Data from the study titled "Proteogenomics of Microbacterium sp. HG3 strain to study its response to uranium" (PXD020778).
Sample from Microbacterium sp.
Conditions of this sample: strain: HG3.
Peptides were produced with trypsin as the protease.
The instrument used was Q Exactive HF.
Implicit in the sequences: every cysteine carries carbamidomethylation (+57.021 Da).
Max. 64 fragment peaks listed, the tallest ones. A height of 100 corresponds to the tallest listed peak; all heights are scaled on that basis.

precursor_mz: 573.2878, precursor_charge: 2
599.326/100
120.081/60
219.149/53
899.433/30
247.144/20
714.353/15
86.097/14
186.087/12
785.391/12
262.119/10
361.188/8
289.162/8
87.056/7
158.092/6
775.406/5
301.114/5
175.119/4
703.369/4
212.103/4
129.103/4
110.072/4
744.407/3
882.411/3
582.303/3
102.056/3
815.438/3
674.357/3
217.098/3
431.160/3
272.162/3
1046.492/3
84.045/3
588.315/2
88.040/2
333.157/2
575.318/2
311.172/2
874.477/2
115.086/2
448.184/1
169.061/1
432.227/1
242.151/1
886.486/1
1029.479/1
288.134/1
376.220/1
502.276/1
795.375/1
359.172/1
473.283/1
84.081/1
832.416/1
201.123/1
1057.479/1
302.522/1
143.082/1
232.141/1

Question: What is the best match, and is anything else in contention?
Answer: VFNADPNVGGR
Reliability: very high, 99%

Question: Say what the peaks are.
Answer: 87.06 is imm(N); 88.04 is imm(D); 120.08 is imm(F); 158.09 is y1-NH3; 175.12 is y1; 186.09 is int NA; 212.10 is int PN; 219.15 is a2; 232.14 is y2; 247.14 is b2; 262.12 is int FN; 289.16 is y3; 301.11 is int NAD; 311.17 is int PNV; 333.16 is int FNA; 361.19 is b3; 432.23 is b4; 448.18 is int FNAD; 502.28 is y5; 582.30 is y6-NH3; 599.33 is y6; 714.35 is y7; 785.39 is y8; 882.41 is y9-NH3; 899.43 is y9; 1029.48 is y10-NH3
Probably co-isolated: YRPVVEAAEGAAQGTAK, 3+, precursor 573.30. Ions: 376.22 is y4; 575.32 is y6; 703.37 is y8; 744.41 is b6; 815.44 is b7; 832.42 is y9